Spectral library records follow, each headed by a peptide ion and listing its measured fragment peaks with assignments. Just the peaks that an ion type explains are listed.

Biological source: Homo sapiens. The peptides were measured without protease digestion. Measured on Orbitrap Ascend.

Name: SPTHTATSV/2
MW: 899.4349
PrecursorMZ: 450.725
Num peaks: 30
110.071 84 H immonium
118.086 255 y(1)+
157.097 139 a(2)+
161.092 54 int TS-CO
171.076 65 int TS-H2O
185.092 75 b(2)+
187.108 122 y(2)-H2O+
189.087 73 int TS
205.118 865 y(2)+
239.114 113 int TH
289.140 52 b(6)-H2O++
340.163 48 int THT
392.186 48 b(8)++
398.204 39 y(8)-H2O++
411.199 40 int THTA
437.217 44 int PTHT
506.237 92 b(5)-H2O+
508.250 44 int PTHTA
524.247 210 b(5)+
567.289 129 a(6)+
577.273 323 b(6)-H2O+
595.284 357 b(6)+
668.335 70 a(7)+
678.321 999 b(7)-H2O+
696.331 516 b(7)+
716.359 65 y(7)+
755.367 72 a(8)+
765.353 876 b(8)-H2O+
783.362 350 b(8)+
813.408 90 y(8)+
Conf.: confident

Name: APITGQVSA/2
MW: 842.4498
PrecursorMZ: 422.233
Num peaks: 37
141.102 116 a(2)+
159.077 136 y(2)-H2O+
159.113 37 int VS-CO
169.097 102 b(2)+
177.087 727 y(2)+
183.149 176 int PI-CO
186.088 33 int GQ
187.108 59 int VS
211.144 72 int PI
215.139 32 int IT
258.145 38 y(3)-H2O+
264.171 41 b(3)-H2O+
282.181 94 b(3)+
285.156 43 int GQV
287.135 168 int TGQ
294.181 58 int PIT-H2O
312.191 93 int PIT
365.218 42 b(4)-H2O+
369.215 35 int PITG
383.230 115 b(4)+
386.203 62 y(4)-H2O+
400.219 40 int ITGQ
412.254 27 a(5)+
440.250 93 b(5)+
497.272 239 int PITGQ
540.313 109 a(6)+
544.271 33 y(6)-H2O+
550.297 74 b(6)-H2O+
551.279 92 b(6)-NH3+
568.309 999 b(6)+
596.342 109 int PITGQV
639.382 181 a(7)+
649.368 57 b(7)-H2O+
650.352 32 b(7)-NH3+
667.378 447 b(7)+
736.395 52 b(8)-H2O+
754.405 227 b(8)+
Conf.: confident

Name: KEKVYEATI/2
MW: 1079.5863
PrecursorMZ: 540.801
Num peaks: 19
132.102 69 y(1)+
136.076 408 Y immonium
215.139 72 y(2)-H2O+
233.150 411 y(2)+
240.134 54 b(2)-H2O+
286.177 40 y(3)-H2O+
364.150 46 int YEA
424.732 42 b(7)++
485.307 75 b(4)+
532.292 45 parent-NH3++
648.370 60 b(5)+
777.414 146 b(6)+
820.453 78 a(7)+
848.453 412 b(7)+
921.506 133 a(8)+
931.488 504 b(8)-H2O+
949.500 699 b(8)+
952.505 70 y(8)+
1080.590 999 parent+
Conf.: confident

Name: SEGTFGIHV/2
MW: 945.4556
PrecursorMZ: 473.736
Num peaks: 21
110.071 106 H immonium
118.086 122 y(1)+
120.081 64 F immonium
143.118 47 int GI-CO
171.113 53 int GI
189.087 999 a(2)+
199.072 52 b(2)-H2O+
217.082 737 b(2)+
237.135 44 y(2)-H2O+
255.145 558 y(2)+
274.103 49 b(3)+
308.172 45 int GIH
356.692 43 y(7)-H2O++
425.251 219 y(4)+
455.242 53 int FGIH
464.729 41 parent-H2O++
572.319 239 y(5)+
673.366 86 y(6)+
712.373 285 y(7)-H2O+
730.388 964 y(7)+
841.424 65 y(8)-H2O+
Conf.: confident

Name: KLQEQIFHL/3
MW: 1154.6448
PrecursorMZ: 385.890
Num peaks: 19
110.071 524 H immonium
120.081 227 F immonium
224.176 121 b(2)-H2O+
225.160 96 b(2)-NH3+
242.187 368 b(2)+
251.151 199 y(2)-H2O+
269.161 999 y(2)+
352.235 145 b(3)-H2O+
353.219 165 b(3)-NH3+
370.245 279 b(3)+
398.218 244 y(3)-H2O+
416.229 937 y(3)+
481.274 125 b(4)-H2O+
482.261 83 b(4)-NH3+
499.290 157 b(4)+
529.316 278 y(4)+
610.320 95 b(5)-NH3+
627.347 104 b(5)+
640.347 334 y(5)-NH3+
Conf.: confident

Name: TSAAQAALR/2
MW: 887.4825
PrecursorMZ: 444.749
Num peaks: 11
161.092 197 a(2)+
171.077 202 b(2)-H2O+
175.119 156 y(1)+
189.087 174 b(2)+
242.114 230 b(3)-H2O+
359.240 84 y(3)+
430.278 314 y(4)+
558.337 438 y(5)+
629.374 609 y(6)+
700.411 999 y(7)+
787.443 215 y(8)+
Conf.: confident